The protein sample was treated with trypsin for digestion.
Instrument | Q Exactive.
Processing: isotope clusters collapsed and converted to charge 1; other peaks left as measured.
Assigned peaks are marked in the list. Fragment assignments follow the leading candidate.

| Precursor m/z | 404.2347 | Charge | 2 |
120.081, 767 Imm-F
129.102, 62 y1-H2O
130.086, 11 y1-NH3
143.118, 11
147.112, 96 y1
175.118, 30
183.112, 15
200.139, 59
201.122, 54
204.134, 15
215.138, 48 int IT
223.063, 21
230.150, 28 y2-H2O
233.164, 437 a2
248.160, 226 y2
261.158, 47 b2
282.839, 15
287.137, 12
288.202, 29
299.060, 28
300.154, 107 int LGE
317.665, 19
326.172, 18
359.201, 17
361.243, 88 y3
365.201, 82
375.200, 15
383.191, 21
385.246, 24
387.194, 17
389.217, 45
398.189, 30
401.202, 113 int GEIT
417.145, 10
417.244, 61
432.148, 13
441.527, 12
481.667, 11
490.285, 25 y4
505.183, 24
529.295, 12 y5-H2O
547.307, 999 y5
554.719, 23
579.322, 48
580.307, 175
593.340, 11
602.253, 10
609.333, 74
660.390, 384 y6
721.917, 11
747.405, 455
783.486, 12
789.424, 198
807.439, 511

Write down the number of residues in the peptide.
7 amino acid residues.

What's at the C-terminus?
K = lysine.

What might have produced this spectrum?
FLGEITK
Probability correct: 0.99

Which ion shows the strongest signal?
mz=547.307; ion=y5; description=the last 5 residues (GEITK), charge 1+